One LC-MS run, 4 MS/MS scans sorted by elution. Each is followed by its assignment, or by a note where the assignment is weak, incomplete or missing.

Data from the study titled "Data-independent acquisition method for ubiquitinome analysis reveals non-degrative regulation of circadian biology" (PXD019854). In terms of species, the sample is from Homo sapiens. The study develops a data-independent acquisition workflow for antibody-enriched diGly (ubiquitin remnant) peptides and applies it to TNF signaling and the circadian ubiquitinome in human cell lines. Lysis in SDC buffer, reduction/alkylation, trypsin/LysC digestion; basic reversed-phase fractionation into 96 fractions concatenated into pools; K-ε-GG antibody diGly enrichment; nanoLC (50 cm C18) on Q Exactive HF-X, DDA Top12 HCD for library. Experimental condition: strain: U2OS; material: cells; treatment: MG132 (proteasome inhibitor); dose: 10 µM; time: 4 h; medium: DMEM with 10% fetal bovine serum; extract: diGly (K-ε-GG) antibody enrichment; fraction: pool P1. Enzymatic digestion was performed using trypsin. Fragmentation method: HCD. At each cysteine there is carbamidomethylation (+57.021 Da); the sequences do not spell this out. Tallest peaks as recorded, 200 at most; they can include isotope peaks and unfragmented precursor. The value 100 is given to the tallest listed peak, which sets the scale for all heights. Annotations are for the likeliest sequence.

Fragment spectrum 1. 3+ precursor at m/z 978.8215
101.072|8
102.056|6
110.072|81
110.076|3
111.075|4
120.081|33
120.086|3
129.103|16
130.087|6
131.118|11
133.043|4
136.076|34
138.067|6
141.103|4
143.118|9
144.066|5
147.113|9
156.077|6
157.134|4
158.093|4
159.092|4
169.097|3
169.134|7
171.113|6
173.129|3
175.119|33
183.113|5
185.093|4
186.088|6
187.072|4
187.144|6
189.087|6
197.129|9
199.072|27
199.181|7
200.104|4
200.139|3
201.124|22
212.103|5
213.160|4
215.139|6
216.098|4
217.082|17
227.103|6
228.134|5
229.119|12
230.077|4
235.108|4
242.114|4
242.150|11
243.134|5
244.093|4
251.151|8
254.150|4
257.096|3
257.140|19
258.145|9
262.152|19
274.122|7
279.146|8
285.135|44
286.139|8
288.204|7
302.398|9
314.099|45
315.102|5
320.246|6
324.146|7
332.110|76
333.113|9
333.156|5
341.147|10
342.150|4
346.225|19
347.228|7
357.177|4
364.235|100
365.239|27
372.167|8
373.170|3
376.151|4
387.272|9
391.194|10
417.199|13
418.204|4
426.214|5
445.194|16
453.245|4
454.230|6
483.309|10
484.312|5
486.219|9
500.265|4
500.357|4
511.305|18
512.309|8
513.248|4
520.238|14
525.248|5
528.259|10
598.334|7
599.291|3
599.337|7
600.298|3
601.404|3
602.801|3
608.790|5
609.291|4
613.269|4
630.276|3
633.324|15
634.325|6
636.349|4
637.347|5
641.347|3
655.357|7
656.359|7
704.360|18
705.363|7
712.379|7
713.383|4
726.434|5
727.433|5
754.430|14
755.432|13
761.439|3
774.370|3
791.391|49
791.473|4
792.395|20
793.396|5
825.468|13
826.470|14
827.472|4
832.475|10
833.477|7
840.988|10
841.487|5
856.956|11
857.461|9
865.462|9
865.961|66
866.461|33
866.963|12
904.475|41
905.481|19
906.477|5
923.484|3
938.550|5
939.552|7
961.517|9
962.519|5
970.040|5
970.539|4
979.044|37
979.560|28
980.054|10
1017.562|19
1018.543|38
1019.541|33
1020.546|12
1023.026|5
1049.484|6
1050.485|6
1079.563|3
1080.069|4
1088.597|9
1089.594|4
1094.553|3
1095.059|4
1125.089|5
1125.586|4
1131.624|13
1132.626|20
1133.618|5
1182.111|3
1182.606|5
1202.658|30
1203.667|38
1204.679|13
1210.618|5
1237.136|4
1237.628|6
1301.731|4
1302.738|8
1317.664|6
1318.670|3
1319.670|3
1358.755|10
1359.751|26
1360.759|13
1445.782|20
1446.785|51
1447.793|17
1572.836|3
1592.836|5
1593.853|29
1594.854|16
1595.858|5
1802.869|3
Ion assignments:
m/z 175.119: y1+
m/z 262.152: y2+
m/z 391.194: y3+
m/z 520.238: y4+
m/z 633.324: y5+
m/z 704.360: y6+
m/z 791.391: y7+
m/z 904.475: y8+
m/z 1017.562: y9+
m/z 1088.597: y10+
m/z 1317.664: y12+
m/z 1023.026: y16++
m/z 1079.563: y17++
m/z 217.082: b2+
m/z 332.110: b3+
m/z 445.194: b4+
m/z 630.276: b6+
m/z 158.093: y1-NH3+
m/z 774.370: y7-NH3+
m/z 199.072: b2-H2O+
m/z 314.099: b3-H2O+
m/z 189.087: a2+
m/z 417.199: a4+
m/z 333.156: int QGF
m/z 357.177: int DIQ
m/z 101.072: Q immonium
m/z 102.056: E immonium
m/z 120.081: F immonium
m/z 315.102: b3-H2O+ isotope
m/z 333.113: b3+ isotope
m/z 418.204: a4+ isotope
m/z 634.325: y5+ isotope
m/z 705.363: y6+ isotope
m/z 792.395: y7+ isotope
m/z 793.396: y7+ 2nd isotope
m/z 905.481: y8+ isotope
m/z 906.477: y8+ 2nd isotope
m/z 1080.069: y17++ isotope
m/z 1089.594: y10+ isotope
m/z 1318.670: y12+ isotope
m/z 1319.670: y12+ 2nd isotope
Candidates:
* DTDIQGFLK(gg)NEK(gg)DNALLSAIEESR (confidence 80%)
* something else (confidence 20%)

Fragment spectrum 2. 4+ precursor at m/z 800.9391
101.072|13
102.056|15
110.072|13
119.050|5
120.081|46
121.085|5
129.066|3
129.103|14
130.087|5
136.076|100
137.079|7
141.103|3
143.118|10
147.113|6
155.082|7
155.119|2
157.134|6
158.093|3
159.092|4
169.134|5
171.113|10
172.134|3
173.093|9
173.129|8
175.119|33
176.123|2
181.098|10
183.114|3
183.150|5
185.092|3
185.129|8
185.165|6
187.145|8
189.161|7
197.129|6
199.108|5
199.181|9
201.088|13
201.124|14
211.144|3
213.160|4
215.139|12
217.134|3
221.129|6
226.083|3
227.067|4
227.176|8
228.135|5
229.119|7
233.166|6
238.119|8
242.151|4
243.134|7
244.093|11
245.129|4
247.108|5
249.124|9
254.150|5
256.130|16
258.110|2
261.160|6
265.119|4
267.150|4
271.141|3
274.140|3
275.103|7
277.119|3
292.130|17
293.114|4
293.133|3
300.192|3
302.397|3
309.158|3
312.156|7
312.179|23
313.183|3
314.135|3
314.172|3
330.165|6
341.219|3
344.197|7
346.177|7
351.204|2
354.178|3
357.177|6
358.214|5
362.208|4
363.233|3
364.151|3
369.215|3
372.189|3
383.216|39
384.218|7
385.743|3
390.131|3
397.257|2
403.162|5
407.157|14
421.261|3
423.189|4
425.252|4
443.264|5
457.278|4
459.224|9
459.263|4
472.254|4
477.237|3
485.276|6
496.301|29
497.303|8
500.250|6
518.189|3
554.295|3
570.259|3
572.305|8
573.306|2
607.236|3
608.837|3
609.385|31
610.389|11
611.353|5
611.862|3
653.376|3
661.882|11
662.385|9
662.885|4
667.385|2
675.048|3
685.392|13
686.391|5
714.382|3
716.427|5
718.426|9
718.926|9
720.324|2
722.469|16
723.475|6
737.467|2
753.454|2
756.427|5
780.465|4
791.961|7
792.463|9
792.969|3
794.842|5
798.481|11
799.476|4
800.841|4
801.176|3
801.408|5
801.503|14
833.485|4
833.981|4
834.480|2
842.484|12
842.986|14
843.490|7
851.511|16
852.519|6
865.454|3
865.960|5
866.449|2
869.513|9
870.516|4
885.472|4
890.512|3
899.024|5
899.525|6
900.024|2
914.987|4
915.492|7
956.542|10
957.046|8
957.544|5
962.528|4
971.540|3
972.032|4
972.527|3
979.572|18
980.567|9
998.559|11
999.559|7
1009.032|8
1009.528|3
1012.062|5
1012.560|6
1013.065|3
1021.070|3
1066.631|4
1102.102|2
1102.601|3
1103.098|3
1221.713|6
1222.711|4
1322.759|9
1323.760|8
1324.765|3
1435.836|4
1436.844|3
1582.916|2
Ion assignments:
m/z 175.119: y1+
m/z 312.179: y2+
m/z 383.216: y3+
m/z 496.301: y4+
m/z 609.385: y5+
m/z 722.469: y6+
m/z 851.511: y7+
m/z 979.572: y8+
m/z 1221.713: y9+
m/z 611.353: y9++
m/z 1322.759: y10+
m/z 661.882: y10++
m/z 1435.836: y11+
m/z 718.426: y11++
m/z 1582.916: y12+
m/z 791.961: y12++
m/z 842.484: y13++
m/z 899.024: y14++
m/z 956.542: y15++
m/z 1102.102: y17++
m/z 201.124: b2+
m/z 443.264: b3+
m/z 572.305: b4+
m/z 685.392: b5+
m/z 798.481: b6+
m/z 869.513: b7+
m/z 998.559: b8+
m/z 158.093: y1-NH3+
m/z 653.376: y10-NH3++
m/z 833.485: y13-H2O++
m/z 890.512: y14-NH3++
m/z 1012.062: y16-NH3++
m/z 183.114: b2-H2O+
m/z 425.252: b3-H2O+
m/z 554.295: b4-H2O+
m/z 667.385: b5-H2O+
m/z 780.465: b6-H2O+
m/z 173.129: a2+
m/z 157.134: int LA-CO
m/z 173.093: int AE-CO
m/z 185.129: int LA
m/z 187.145: int LT-CO
m/z 197.129: int LT-H2O
m/z 199.181: int LL-CO
m/z 201.088: int AE
m/z 215.139: int LT
m/z 221.129: int TF-CO
m/z 227.176: int LL
m/z 229.119: int DL
m/z 233.166: int FL-CO
m/z 243.134: int EL
m/z 244.093: int QD
m/z 249.124: int TF
m/z 258.110: int QE
m/z 261.160: int FL
m/z 265.119: int EY-CO
m/z 275.103: int EY-H2O
m/z 292.130: int YQ
m/z 293.114: int EY
m/z 312.156: int DLT-H2O
m/z 314.172: int LAE
m/z 330.165: int DLT
m/z 344.197: int TK(gg)
m/z 354.178: int K(gg)E-H2O
m/z 357.177: int QDL
m/z 362.208: int LTF
m/z 364.151: int AEY
m/z 372.189: int K(gg)E
m/z 407.157: int YQD
m/z 457.278: int LTK(gg)
m/z 459.224: int SK(gg)E
m/z 472.254: int TK(gg)Q
m/z 477.237: int LAEY
m/z 485.276: int K(gg)EL
m/z 500.250: int K(gg)QE
m/z 101.072: Q immonium
m/z 102.056: E immonium
m/z 110.072: H immonium
m/z 120.081: F immonium
m/z 136.076: Y immonium
m/z 121.085: F immonium isotope
m/z 137.079: Y immonium isotope
m/z 176.123: y1+ isotope
m/z 293.133: int YQ isotope
m/z 313.183: y2+ isotope
m/z 384.218: y3+ isotope
m/z 497.303: y4+ isotope
m/z 573.306: b4+ isotope
m/z 610.389: y5+ isotope
m/z 662.385: y10++ isotope
m/z 662.885: y10++ 2nd isotope
m/z 686.391: b5+ isotope
m/z 718.926: y11++ isotope
m/z 723.475: y6+ isotope
m/z 792.463: y12++ isotope
m/z 792.969: y12++ 2nd isotope
m/z 833.981: y13-H2O++ isotope
m/z 834.480: y13-H2O++ 2nd isotope
m/z 842.986: y13++ isotope
m/z 843.490: y13++ 2nd isotope
m/z 852.519: y7+ isotope
m/z 870.516: b7+ isotope
m/z 899.525: y14++ isotope
m/z 900.024: y14++ 2nd isotope
m/z 957.046: y15++ isotope
m/z 957.544: y15++ 2nd isotope
m/z 980.567: y8+ isotope
m/z 999.559: b8+ isotope
m/z 1012.560: y16-NH3++ isotope
m/z 1013.065: y16-NH3++ 2nd isotope
m/z 1102.601: y17++ isotope
m/z 1103.098: y17++ 2nd isotope
m/z 1222.711: y9+ isotope
m/z 1323.760: y10+ isotope
m/z 1324.765: y10+ 2nd isotope
m/z 1436.844: y11+ isotope
Candidates:
* LSK(gg)ELLAEYQDLTFLTK(gg)QEILLAHR (confidence 90%)
Mods: a diglycine remnant of ubiquitin on K3 and a diglycine remnant of ubiquitin on K17 | Elemental formula: C144H234N38O44 | Explained intensity: 73% | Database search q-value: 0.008

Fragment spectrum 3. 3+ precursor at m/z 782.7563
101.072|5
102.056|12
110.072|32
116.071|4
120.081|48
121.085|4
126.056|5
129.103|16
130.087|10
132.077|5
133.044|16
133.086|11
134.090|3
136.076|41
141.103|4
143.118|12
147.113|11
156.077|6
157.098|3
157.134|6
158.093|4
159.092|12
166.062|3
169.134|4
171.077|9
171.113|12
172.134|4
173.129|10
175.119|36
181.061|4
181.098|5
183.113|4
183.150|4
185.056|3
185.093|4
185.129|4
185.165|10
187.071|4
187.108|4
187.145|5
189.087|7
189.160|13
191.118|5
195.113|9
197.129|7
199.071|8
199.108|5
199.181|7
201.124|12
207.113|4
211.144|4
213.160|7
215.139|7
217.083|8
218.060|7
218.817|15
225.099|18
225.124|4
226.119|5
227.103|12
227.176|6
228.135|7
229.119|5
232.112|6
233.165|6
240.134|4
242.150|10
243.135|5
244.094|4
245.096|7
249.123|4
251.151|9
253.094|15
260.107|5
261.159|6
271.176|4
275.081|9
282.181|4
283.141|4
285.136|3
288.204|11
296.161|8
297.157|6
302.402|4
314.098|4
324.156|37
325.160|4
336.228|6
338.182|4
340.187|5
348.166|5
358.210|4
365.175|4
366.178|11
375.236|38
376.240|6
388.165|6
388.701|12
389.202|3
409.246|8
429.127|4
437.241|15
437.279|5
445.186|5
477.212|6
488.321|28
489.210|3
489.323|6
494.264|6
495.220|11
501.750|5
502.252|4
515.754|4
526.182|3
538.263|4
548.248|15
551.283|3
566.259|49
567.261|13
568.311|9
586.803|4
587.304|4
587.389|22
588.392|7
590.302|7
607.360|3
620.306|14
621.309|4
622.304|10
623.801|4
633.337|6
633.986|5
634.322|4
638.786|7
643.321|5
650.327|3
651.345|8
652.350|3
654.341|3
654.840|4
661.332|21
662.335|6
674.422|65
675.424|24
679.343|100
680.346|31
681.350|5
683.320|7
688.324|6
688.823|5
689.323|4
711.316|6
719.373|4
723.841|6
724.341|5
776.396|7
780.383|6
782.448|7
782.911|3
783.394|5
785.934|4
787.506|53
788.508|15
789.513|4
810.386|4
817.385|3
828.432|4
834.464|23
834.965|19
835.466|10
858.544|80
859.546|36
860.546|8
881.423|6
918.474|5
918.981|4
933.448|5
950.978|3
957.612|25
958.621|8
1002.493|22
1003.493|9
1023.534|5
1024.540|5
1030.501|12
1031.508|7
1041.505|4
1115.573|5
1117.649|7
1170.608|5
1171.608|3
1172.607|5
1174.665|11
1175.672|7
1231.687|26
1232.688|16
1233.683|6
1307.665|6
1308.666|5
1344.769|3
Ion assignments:
m/z 175.119: y1+
m/z 288.204: y2+
m/z 375.236: y3+
m/z 488.321: y4+
m/z 587.389: y5+
m/z 674.422: y6+
m/z 787.506: y7+
m/z 858.544: y8+
m/z 957.612: y9+
m/z 1117.649: y10+
m/z 1174.665: y11+
m/z 1231.687: y12+
m/z 1344.769: y13+
m/z 785.934: y15++
m/z 834.464: y16++
m/z 253.094: b2+
m/z 366.178: b3+
m/z 495.220: b4+
m/z 566.259: b5+
m/z 679.343: b6+
m/z 776.396: b7+
m/z 388.701: b7++
m/z 1002.493: b9+
m/z 501.750: b9++
m/z 1115.573: b10+
m/z 1172.607: b11+
m/z 586.803: b11++
m/z 780.383: b15++
m/z 158.093: y1-NH3+
m/z 271.176: y2-NH3+
m/z 358.210: y3-NH3+
m/z 348.166: b3-H2O+
m/z 477.212: b4-H2O+
m/z 548.248: b5-H2O+
m/z 661.332: b6-H2O+
m/z 225.099: a2+
m/z 338.182: a3+
m/z 538.263: a5+
m/z 651.345: a6+
m/z 143.118: int IG-CO
m/z 157.134: int AL-CO
m/z 171.113: int IG
m/z 173.129: int LS-CO
m/z 183.113: int LS-H2O
m/z 183.150: int LP-CO
m/z 185.129: int AL
m/z 185.165: int VL-CO
m/z 187.108: int SV
m/z 195.113: int PP
m/z 199.108: int PE-CO
m/z 201.124: int LS
m/z 211.144: int LP
m/z 213.160: int VL
m/z 215.139: int LE-CO
m/z 218.060: int GC
m/z 225.124: int LE-H2O
m/z 227.103: int PE
m/z 228.135: int IGG
m/z 232.112: int CV-CO
m/z 243.135: int LE
m/z 251.151: int HL
m/z 260.107: int CV
m/z 275.081: int GGC
m/z 282.181: int ALP
m/z 324.156: int PPE
m/z 340.187: int PEI
m/z 388.165: int IGGC
m/z 437.241: int LPPE
m/z 494.264: int PPEIG
m/z 551.283: int PPEIGG
m/z 102.056: E immonium
m/z 110.072: H immonium
m/z 133.044: C(cam) immonium
m/z 325.160: int PPE isotope
m/z 376.240: y3+ isotope
m/z 389.202: b7++ isotope
m/z 489.323: y4+ isotope
m/z 502.252: b9++ isotope
m/z 567.261: b5+ isotope
m/z 587.304: b11++ isotope
m/z 588.392: y5+ isotope
m/z 652.350: a6+ isotope
m/z 662.335: b6-H2O+ isotope
m/z 675.424: y6+ isotope
m/z 680.346: b6+ isotope
m/z 681.350: b6+ 2nd isotope
m/z 788.508: y7+ isotope
m/z 789.513: y7+ 2nd isotope
m/z 834.965: y16++ isotope
m/z 835.466: y16++ 2nd isotope
m/z 859.546: y8+ isotope
m/z 860.546: y8+ 2nd isotope
m/z 958.621: y9+ isotope
m/z 1003.493: b9+ isotope
m/z 1175.672: y11+ isotope
m/z 1232.688: y12+ isotope
m/z 1233.683: y12+ 2nd isotope
Candidates:
* N(deam)HLEALPPEIGGCVALSVLSLR (confidence 98%)
Mods: deamidation on N1 | Elemental formula: C103H172N28O32S | Explained intensity: 67% | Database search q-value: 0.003

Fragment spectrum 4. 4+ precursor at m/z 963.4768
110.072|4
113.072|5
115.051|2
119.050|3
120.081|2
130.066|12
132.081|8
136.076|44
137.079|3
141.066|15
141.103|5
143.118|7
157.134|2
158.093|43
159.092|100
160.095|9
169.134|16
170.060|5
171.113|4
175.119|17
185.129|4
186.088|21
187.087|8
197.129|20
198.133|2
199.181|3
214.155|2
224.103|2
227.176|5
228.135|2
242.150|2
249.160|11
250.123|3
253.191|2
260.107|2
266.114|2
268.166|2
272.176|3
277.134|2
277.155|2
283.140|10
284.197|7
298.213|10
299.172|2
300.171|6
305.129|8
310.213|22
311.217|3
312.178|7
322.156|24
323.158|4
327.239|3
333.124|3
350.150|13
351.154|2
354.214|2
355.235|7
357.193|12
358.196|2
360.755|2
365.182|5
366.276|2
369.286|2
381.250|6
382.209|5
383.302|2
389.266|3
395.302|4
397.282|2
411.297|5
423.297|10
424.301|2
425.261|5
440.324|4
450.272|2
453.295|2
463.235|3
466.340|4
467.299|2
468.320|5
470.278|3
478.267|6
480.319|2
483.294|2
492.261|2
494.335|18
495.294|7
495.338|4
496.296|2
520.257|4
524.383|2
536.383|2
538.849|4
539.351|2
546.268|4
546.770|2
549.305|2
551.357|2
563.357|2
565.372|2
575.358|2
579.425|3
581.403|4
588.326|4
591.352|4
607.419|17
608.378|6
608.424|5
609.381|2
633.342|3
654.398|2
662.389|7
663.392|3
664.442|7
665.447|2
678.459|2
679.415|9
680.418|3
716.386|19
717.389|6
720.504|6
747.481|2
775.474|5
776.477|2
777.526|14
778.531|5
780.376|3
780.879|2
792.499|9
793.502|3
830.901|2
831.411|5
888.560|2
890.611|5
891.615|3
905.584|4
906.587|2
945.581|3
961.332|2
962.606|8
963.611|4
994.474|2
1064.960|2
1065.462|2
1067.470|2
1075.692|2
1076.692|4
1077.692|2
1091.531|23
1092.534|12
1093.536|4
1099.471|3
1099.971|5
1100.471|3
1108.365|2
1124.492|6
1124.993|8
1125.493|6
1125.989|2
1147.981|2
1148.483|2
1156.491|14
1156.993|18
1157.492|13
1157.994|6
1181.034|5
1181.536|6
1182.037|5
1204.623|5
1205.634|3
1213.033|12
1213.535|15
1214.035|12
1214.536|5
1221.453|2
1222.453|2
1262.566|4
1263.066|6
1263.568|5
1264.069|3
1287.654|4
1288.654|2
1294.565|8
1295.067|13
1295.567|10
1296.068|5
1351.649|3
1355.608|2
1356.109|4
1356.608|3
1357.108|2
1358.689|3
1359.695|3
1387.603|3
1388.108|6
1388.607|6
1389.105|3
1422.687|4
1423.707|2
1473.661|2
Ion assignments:
m/z 175.119: y1+
m/z 312.178: y2+
m/z 425.261: y3+
m/z 588.326: y4+
m/z 716.386: y5+
m/z 831.411: y6+
m/z 994.474: y7+
m/z 1091.531: y8+
m/z 546.268: y8++
m/z 1204.623: y9+
m/z 1351.649: y10+
m/z 1422.687: y11+
m/z 780.376: y12++
m/z 830.901: y13++
m/z 268.166: b3+
m/z 381.250: b4+
m/z 494.335: b5+
m/z 565.372: b6+
m/z 678.459: b7+
m/z 158.093: y1-NH3+
m/z 1287.654: y10-CH4SO+
m/z 1358.689: y11-CH4SO+
m/z 141.103: a2+
m/z 466.340: a5+
m/z 284.197: int LLG
m/z 298.213: int LLA
m/z 310.213: int PVL
m/z 355.235: int ALLG
m/z 357.193: int GIW
m/z 397.282: int VLLA
m/z 411.297: int LLAL
m/z 423.297: int PVLL
m/z 463.235: int IWY
m/z 470.278: int LGIW
m/z 520.257: int GIWY
m/z 607.419: int PVLLAL
m/z 110.072: H immonium
m/z 120.081: F immonium
m/z 136.076: Y immonium
m/z 159.092: W immonium
m/z 137.079: Y immonium isotope
m/z 160.095: W immonium isotope
m/z 311.217: int PVL isotope
m/z 358.196: int GIW isotope
m/z 424.301: int PVLL isotope
m/z 495.338: b5+ isotope
m/z 546.770: y8++ isotope
m/z 608.424: int PVLLAL isotope
m/z 717.389: y5+ isotope
m/z 780.879: y12++ isotope
m/z 1092.534: y8+ isotope
m/z 1093.536: y8+ 2nd isotope
m/z 1205.634: y9+ isotope
m/z 1288.654: y10-CH4SO+ isotope
m/z 1359.695: y11-CH4SO+ isotope
Candidates:
* APVLLALLGIWYINCFGCETHAM(ox)LPYDQYLHR (confidence 90%)
Mods: oxidation on M23 | Elemental formula: C178H264N44O46S3 | Explained intensity: 41% | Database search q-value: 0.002